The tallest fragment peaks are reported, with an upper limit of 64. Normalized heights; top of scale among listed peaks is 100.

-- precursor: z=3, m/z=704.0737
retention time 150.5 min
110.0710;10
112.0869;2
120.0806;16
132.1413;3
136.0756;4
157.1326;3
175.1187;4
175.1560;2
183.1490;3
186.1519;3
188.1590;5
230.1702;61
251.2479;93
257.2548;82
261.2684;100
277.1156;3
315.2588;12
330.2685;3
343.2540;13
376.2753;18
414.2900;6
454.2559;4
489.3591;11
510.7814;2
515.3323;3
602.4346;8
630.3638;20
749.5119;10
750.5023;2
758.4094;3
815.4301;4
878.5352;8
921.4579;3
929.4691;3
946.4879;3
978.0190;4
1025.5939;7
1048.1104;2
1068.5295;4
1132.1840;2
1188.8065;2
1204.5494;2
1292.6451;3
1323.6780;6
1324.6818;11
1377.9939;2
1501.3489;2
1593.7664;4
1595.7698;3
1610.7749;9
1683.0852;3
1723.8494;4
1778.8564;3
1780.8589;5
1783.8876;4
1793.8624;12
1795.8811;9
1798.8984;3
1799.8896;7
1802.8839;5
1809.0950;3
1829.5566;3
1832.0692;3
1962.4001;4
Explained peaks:
immonium R-NH3	112.0869
immonium F	120.0806
tag ion	230.1702
a1	315.2588
b1	343.2540
y1	376.2753
b2	414.2900
y2	489.3591
b3	515.3323
y3	602.4346
b4	630.3638
y4	749.5119
Possible identities:
1) (+229.16)-IATDQGNRFEFLLK(+229.16) (confident, 99%)
Mods: a TMT 6/10/11-plex tag on the N-terminus and a TMT 6/10/11-plex tag on K14
Formula: C91[13C]8H158N22[15N]2O26
Calculated monoisotopic mass: 2109.1988 Da
Mass error: +0.2 ppm
Matched intensity: 27%
Bonds covered: 8 of 13
Source protein: SWI/SNF-related matrix-associated actin-dependent regulator of chromatin subfamily A member 5 (MGAL_10B068114, A0A8B6BIV9)
Precursor neutral mass: 2109.199 Da

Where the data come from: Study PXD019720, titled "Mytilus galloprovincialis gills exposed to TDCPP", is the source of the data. Organism of origin: Mytilus galloprovincialis. Sample conditions: run type: fraction series; material: gills; mixed conditions: control, solvent control (acetone) and TDCPP 10 µg/L at 7 and 28 days; extract: high pH reversed-phase peptide fraction; fraction: fraction 7. The proteins underwent trypsin digestion. Acquired on LTQ Orbitrap Elite.